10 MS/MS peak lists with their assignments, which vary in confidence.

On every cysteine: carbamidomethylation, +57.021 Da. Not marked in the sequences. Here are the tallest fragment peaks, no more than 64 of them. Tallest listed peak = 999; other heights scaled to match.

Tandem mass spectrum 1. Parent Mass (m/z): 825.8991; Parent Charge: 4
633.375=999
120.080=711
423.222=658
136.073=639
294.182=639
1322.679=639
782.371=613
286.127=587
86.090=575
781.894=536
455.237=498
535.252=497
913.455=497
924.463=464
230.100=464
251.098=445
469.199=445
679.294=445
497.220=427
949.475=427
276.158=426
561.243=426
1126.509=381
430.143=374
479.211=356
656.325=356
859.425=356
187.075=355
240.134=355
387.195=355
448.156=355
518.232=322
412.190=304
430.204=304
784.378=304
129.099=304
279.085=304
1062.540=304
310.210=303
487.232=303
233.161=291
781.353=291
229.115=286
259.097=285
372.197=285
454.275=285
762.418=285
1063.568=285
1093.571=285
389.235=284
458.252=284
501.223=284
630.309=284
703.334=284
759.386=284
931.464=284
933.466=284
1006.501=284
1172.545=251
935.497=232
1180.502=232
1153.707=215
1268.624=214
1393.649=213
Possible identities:
#1 SSTGDIIQFIYGGDGLDPAAMEGKDEPLEFK: 60%
#2 other: 40%
Peak assignments:
294.182  y_2+
423.222  y_3+
762.418  y_6+
1393.649  y_12+
782.371  y_29++++
561.243  b_6+
949.475  b_9+
1062.540  b_10+
859.425  y_7-H2O+
656.325  b_7-H2O+
784.378  b_8-H2O+
931.464  b_9-H2O+
240.134  PAA internal
120.080  immonium F
136.073  immonium Y

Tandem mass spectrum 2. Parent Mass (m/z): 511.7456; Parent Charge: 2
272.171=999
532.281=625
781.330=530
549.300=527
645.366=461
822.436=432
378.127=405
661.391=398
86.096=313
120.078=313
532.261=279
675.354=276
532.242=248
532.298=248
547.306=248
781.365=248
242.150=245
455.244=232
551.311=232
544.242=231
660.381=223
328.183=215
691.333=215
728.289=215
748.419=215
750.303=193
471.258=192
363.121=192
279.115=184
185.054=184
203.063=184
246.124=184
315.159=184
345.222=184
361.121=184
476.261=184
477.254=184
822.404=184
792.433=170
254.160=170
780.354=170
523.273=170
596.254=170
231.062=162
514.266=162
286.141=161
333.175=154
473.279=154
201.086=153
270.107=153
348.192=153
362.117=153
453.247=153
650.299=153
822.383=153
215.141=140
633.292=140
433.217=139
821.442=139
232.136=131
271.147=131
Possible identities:
#1 DDFLGAAEGK: 90%
Mods: none; Cleavages seen: 4 of 9; Protein's organism: Homo sapiens
Peak assignments:
333.175  y_3+
532.281  y_6+
645.366  y_7+
792.433  y_8+
231.062  b_2+
378.127  b_3+
514.266  y_6-H2O+
203.063  a_2+
242.150  LGA internal
86.096  immonium L/I
120.078  immonium F

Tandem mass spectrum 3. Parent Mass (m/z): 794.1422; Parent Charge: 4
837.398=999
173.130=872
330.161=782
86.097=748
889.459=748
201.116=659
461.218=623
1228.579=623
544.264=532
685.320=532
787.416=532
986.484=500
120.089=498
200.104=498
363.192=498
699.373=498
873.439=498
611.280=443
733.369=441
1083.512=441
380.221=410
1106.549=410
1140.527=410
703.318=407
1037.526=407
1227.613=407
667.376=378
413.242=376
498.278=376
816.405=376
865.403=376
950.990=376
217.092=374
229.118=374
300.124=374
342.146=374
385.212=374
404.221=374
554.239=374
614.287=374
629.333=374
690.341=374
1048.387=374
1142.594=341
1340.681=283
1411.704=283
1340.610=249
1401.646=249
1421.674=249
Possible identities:
#1 SLEMLELGLSEAQVMMALSNHLNAVESEK: 90%
Mods: none; Cleavages seen: 10 of 28; Protein's organism: Homo sapiens
Peak assignments:
363.192  y_3+
889.459  y_8+
1227.613  y_11+
1340.681  y_12+
1411.704  y_13+
837.398  y_15++
986.484  y_18++
330.161  b_3+
816.405  b_7+
873.439  b_8+
685.320  b_6-H2O+
173.130  a_2+
413.242  LELG internal
86.097  immonium L/I

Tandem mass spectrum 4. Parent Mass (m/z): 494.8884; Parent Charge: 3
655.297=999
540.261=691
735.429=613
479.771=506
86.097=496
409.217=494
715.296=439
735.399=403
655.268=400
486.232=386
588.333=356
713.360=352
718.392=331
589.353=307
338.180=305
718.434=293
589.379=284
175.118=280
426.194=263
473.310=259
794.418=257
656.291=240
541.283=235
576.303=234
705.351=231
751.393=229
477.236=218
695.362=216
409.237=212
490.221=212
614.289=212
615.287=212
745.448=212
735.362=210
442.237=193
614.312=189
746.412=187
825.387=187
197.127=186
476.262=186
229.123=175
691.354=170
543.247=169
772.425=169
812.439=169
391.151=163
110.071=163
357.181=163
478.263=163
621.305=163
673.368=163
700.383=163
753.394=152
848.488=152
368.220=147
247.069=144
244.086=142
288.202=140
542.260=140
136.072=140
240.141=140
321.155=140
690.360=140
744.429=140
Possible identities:
#1 VGAEDADGIDMAYR: 99%
Mods: none; Cleavages seen: 9 of 13; Protein's organism: Homo sapiens
Peak assignments:
175.118  y_1+
338.180  y_2+
409.217  y_3+
540.261  y_4+
655.297  y_5+
825.387  y_7+
357.181  b_4+
543.247  b_6+
715.296  b_8+
321.155  y_2-NH3+
655.268  y_12-NH3++
86.097  immonium L/I

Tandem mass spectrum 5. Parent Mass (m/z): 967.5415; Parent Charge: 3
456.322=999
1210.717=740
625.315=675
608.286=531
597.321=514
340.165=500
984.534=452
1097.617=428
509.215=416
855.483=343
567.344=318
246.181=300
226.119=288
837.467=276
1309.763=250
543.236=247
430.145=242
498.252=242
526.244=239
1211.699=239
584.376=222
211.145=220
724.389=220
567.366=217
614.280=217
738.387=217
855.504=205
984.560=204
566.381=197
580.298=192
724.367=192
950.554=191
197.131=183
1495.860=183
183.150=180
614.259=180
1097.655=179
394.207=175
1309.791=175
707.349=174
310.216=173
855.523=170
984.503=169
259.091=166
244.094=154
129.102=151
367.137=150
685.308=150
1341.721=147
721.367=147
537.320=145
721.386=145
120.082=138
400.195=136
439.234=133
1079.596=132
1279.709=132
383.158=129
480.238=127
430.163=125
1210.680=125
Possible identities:
#1 M(+15.99)TPQSLLQTTLFLLSLLFLVQGAHGR: 60%
#2 other: 40%
Peak assignments:
625.315  y_6+
724.389  y_7+
837.467  y_8+
984.534  y_9+
1097.617  y_10+
608.286  y_6-NH3+
120.082  immonium F

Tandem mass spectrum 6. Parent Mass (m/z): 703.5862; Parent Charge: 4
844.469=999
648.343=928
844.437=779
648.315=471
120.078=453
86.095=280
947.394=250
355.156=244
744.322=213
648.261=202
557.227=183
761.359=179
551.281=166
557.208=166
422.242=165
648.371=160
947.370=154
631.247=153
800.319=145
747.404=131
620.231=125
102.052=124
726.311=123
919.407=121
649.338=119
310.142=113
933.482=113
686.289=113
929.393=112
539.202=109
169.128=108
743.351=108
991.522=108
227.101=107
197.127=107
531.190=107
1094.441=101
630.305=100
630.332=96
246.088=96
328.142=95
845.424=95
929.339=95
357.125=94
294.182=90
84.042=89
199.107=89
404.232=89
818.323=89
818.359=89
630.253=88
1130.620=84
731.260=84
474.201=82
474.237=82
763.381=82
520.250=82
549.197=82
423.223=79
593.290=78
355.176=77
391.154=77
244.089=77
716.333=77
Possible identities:
#1 SSEMNVLIPTEGGDFNEFPVPEQFK: 90%
Mods: none; Cleavages seen: 10 of 24; Protein's organism: Homo sapiens
Peak assignments:
294.182  y_2+
422.242  y_3+
551.281  y_4+
648.343  y_5+
747.404  y_6+
844.469  y_7+
991.522  y_8+
549.197  b_5+
648.261  b_6+
761.359  b_7+
404.232  y_3-H2O+
630.332  y_5-H2O+
531.190  b_5-H2O+
630.253  b_6-H2O+
631.247  b_6-NH3+
743.351  b_7-H2O+
744.322  b_7-NH3+
197.127  PV internal
199.107  PT internal
227.101  PE internal
423.223  PVPE internal
474.201  EMNV internal
86.095  immonium L/I
120.078  immonium F

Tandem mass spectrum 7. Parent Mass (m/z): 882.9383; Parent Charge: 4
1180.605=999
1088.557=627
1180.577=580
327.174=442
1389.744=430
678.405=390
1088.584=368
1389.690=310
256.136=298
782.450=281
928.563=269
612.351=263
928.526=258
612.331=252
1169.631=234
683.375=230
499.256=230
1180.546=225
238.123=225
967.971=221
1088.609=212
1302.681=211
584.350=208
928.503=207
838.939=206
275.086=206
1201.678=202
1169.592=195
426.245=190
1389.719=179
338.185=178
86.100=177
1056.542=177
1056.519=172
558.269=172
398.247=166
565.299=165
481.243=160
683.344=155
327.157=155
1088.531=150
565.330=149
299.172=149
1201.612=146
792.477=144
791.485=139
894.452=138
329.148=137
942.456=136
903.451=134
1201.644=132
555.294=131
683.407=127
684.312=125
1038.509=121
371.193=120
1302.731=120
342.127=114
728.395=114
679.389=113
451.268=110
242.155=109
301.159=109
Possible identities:
#1 AAGELGIAVCNIPSAAVEETADSTICHILNLYR: 99%
Mods: only the fixed ones; Cleavages seen: 22 of 32; Protein's organism: Homo sapiens
Peak assignments:
338.185  y_2+
451.268  y_3+
565.299  y_4+
678.405  y_5+
791.485  y_6+
928.526  y_7+
1088.557  y_8+
1201.644  y_9+
1302.681  y_10+
1389.719  y_11+
838.939  y_14++
903.451  y_15++
967.971  y_16++
1088.531  y_19++
1180.577  y_21++
329.148  b_4+
499.256  b_6+
612.331  b_7+
683.375  b_8+
782.450  b_9+
942.456  b_10+
1056.519  b_11+
1169.592  b_12+
894.452  y_15-H2O++
481.243  b_6-H2O+
1038.509  b_11-H2O+
371.193  AGEL internal

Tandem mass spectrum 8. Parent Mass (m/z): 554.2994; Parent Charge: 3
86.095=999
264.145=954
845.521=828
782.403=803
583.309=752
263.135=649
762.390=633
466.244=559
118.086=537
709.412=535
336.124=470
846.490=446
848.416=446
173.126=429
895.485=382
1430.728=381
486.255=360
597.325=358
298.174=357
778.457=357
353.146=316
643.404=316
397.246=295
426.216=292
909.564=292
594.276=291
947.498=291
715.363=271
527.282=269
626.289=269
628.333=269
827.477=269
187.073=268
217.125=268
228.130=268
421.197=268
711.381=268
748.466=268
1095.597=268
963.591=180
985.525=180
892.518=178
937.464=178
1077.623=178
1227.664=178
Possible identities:
#1 ADPSIVQALSLYDGLV: 99%
Mods: none; Cleavages seen: 8 of 15; Protein's organism: Homo sapiens
Peak assignments:
118.086  y_1+
187.073  b_2+
583.309  b_6+
711.381  b_7+
782.403  b_8+
895.485  b_9+
1095.597  b_11+
1430.728  b_14+
353.146  b_4-H2O+
298.174  PSI internal
397.246  PSIV internal
86.095  immonium L/I

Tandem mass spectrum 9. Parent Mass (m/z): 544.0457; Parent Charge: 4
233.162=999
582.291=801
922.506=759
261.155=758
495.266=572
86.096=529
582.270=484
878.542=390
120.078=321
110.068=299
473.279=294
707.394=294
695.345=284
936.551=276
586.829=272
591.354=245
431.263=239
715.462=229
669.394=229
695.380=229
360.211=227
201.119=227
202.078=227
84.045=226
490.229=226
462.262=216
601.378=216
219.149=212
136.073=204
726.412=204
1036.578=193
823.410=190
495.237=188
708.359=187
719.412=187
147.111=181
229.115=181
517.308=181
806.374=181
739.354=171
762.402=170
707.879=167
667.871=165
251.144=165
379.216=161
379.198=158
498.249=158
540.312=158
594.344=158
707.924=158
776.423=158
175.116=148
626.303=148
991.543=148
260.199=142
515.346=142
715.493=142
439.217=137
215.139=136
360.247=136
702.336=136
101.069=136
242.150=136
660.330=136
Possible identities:
#1 LFVASNQGALHIVQLSGGSFK: 90%
Mods: none; Cleavages seen: 8 of 20; Protein's organism: Homo sapiens
Peak assignments:
147.111  y_1+
582.291  y_6+
695.380  y_7+
922.506  y_9+
586.829  y_11++
707.394  y_14++
261.155  b_2+
431.263  b_4+
233.162  a_2+
242.150  GAL internal
84.045  immonium Q-NH3
86.096  immonium L/I
120.078  immonium F

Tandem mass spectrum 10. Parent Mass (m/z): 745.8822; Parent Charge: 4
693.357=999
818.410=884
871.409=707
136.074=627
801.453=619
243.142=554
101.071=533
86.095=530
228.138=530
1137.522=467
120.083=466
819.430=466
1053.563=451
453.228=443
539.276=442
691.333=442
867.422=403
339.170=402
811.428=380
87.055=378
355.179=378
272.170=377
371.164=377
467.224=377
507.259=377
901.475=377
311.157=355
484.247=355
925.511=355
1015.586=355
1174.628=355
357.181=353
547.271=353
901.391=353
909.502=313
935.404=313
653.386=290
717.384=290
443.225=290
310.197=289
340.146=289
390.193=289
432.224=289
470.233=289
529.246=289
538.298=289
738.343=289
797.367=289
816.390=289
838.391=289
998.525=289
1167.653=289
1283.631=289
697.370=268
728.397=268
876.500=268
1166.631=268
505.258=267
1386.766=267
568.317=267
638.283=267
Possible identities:
#1 QNLQVGNFPTMNGVSQVLQNVLNHSNK: 60%
#2 other: 40%
Peak assignments:
811.428  y_7+
1053.563  y_9+
1166.631  y_10+
697.370  y_12++
484.247  b_4+
998.525  b_9+
243.142  y_2-H2O+
339.170  b_3-NH3+
467.224  b_4-NH3+
101.071  a_1+
86.095  immonium L/I
87.055  immonium N
120.083  immonium F

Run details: Sample organism: Homo sapiens. Proteolytic enzyme: trypsin. The instrument used was TripleTOF 5600.